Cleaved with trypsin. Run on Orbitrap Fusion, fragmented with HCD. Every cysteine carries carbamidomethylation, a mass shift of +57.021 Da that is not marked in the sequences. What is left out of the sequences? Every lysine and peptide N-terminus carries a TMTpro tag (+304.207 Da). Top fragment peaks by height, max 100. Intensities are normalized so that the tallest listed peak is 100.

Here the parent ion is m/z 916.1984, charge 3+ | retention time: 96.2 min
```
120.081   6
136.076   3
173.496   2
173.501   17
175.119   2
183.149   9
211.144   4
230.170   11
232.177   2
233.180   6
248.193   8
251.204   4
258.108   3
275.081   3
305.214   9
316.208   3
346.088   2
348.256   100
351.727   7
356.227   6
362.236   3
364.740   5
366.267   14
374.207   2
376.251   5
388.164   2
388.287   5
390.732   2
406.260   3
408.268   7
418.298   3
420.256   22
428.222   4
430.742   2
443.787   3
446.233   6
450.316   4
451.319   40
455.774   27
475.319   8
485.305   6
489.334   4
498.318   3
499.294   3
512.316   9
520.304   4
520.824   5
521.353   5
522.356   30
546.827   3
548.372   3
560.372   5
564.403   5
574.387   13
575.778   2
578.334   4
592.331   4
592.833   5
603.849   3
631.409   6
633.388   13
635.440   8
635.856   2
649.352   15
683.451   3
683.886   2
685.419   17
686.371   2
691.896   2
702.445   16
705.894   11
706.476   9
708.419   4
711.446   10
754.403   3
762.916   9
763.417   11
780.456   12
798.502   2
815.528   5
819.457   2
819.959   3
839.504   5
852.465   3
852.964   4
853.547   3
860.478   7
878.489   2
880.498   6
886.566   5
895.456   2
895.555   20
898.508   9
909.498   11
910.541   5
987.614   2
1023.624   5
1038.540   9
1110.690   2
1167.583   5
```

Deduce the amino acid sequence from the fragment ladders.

Neutral precursor mass: 2745.573 Da, from m/z 916.1984 at charge 3+.

The y series is read from the C-terminus and starts from water plus a proton (19.018):
y1 451.319: +432.301 = K(+304.21)
y2 522.356: +71.037 = A
y3 685.419: +163.063 = Y
y4 798.502: +113.083 = L/I
y5 895.555: +97.053 = P
The gap from the last y ion to the whole peptide (MH+) is 1851.03, which corresponds to an unassigned stretch

b series | from N-terminus | start H+ (1.007):
b1 362.236: +361.229 = G with the terminal +304.21
b2 475.319: +113.083 = L/I
b3 574.387: +99.068 = V
b4 711.446: +137.059 = H
b5 839.504: +128.058 = Q
b6 910.541: +71.037 = A
b7 1023.624: +113.083 = L/I

The complement of y 895.555 lies 828.41 from b 1023.624: an unassigned stretch

These singly charged ions give only part of the sequence: GLVHQAL<gap 828.41>PLYAK. L is written for L/I.

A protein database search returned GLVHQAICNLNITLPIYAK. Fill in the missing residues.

- C[+57.0215]NLNITL: calculated 828.416, observed 828.41
The peptide's calculated mass is 2745.586 Da.

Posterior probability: 99%
Annotation:
m/z 136.076: imm Y
m/z 305.214: whole tag
m/z 356.227: b4++
m/z 362.236: b1+
m/z 374.207: PIY internal
m/z 388.164: ICN internal
m/z 420.256: b5++
m/z 451.319: y1+
m/z 455.774: b6++
m/z 475.319: b2+
m/z 512.316: b7++
m/z 522.356: y2+
m/z 574.387: b3+
m/z 592.331: b8++
m/z 592.833: b8++ isotope
m/z 649.352: b9++
m/z 683.451: a4+
m/z 685.419: y3+
m/z 705.894: b10++
m/z 711.446: b4+
m/z 754.403: b11-NH3++
m/z 762.916: b11++
m/z 763.417: b11++ isotope
m/z 798.502: y4+
m/z 819.457: b12++
m/z 819.959: b12++ isotope
m/z 839.504: b5+
m/z 895.555: y5+
m/z 910.541: b6+
m/z 1023.624: b7+